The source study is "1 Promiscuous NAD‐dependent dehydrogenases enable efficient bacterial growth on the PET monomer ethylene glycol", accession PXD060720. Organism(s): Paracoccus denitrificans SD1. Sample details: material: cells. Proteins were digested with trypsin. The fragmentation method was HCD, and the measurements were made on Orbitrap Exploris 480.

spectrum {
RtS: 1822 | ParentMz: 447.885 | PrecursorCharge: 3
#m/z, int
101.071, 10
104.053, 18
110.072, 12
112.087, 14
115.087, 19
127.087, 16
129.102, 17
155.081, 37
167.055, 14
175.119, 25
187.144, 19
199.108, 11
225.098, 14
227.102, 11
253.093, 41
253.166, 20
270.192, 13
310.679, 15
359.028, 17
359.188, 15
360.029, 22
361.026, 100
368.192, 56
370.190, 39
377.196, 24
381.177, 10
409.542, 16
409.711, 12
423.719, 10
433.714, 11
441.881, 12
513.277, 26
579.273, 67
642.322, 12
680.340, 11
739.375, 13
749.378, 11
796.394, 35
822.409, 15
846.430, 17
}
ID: DHDKPGIMAAMR
Confidence: 99%
Close rivals: none in contention
Elemental formula: C55H92N18O17S2 | Intensity explained: 34% | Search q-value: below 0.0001 | Source protein: Chitooligosaccharide deacetylase (Pden_3795, A1B8L7) | Position in protein: 426-437 | Taxon: Paracoccus denitrificans | Residues the ladder does not order: D3-K4, G6-I7, M8-A9, A10-M11
Assigned peaks: 175.119: y(1), 377.196: y(3), 579.273: y(5), 749.378: y(7), 846.430: y(8), 423.719: y(8)^2, 409.542: y(11)^3, 253.093: b(2), 359.188: y(3)-18, 225.098: a(2), 441.881: precursor-18^3, 104.053: imm. M, 110.072: imm. H, 112.087: imm. R-17